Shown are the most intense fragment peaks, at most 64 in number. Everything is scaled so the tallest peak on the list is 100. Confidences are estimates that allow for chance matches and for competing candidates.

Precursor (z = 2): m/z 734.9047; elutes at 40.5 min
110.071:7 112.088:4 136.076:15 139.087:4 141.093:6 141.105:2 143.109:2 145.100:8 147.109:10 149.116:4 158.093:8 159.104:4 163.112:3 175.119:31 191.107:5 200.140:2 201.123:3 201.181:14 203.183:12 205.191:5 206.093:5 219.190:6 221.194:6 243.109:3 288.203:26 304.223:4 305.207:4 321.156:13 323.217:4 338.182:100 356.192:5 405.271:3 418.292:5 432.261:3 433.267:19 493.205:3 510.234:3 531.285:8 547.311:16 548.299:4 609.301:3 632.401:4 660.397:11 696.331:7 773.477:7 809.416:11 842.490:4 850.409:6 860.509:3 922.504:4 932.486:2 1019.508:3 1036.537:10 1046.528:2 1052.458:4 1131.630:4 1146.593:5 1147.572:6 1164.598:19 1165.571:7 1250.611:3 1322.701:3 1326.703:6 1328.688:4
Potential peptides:
1. (itraq8)-QNLLSVGDYR 0.99
Mods: an iTRAQ 8-plex tag on the N-terminus
Calculated monoisotopic mass: 1467.7988 Da
Intensity explained: 55%
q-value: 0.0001
Order taken from the database: G7-D8
Interpreted peaks:
338.182	y2
175.119	y1
433.267	b1
547.311	b2
136.076	Imm-Y
321.156	y2-NH3
809.416	y7
660.397	b3
1036.537	y9
158.093	y1-NH3
696.331	y6
773.477	b4
922.504	y8
112.088	Imm-R-NH3
1131.630	b8
632.401	a3
842.490	b5-H2O
609.301	y5
405.271	a1
1019.508	y9-NH3
493.205	y4-NH3
510.234	y4
860.509	b5
201.123	int LS

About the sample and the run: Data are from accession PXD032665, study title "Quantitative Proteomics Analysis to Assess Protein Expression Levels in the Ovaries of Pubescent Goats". In terms of species, the sample is from Capra hircus. Conditions of this sample: strain: Anhui white goat; material: ovary; itraq mix: prepubertal and pubertal ovaries. Proteins were cut into peptides with trypsin. The data come from Q Exactive HF.